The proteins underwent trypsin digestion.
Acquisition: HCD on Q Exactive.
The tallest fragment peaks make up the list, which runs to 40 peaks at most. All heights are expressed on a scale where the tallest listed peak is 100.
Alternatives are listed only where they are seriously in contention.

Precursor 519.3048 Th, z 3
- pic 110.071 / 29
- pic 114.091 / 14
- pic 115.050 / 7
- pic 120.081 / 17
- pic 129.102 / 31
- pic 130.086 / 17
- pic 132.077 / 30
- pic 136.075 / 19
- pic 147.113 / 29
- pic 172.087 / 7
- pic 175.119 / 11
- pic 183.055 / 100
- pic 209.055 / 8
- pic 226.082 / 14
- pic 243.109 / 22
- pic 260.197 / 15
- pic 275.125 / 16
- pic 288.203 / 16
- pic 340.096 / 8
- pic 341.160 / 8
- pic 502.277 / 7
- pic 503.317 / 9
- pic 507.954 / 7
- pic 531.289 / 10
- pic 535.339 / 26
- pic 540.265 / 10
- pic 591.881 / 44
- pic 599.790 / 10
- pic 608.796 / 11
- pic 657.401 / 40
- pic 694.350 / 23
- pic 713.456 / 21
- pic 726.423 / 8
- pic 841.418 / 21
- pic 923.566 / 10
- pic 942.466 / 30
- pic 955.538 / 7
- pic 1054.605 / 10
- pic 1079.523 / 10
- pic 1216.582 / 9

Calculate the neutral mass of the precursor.
A neutral mass of 1554.893 Da follows from (m/z − 1.00728) × 3.

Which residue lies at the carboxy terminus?
Lysine [K].

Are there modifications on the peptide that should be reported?
No.

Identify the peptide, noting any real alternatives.
NQMITRVPLGSVIK, 99%

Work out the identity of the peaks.
591.881 is y11^2+; 657.401 is y12^2+; 129.102 is y1-H2O; 147.113 is y1; 535.339 is y10^2+; 243.109 is b2; 713.456 is y7; 130.086 is y1-NH3; 260.197 is y2; 226.082 is b2-NH3; 503.317 is y5; 502.277 is internal MITR

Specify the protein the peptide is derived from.
Amine oxidase [flavin-containing] B (MAOB, P27338), residues 283 to 296.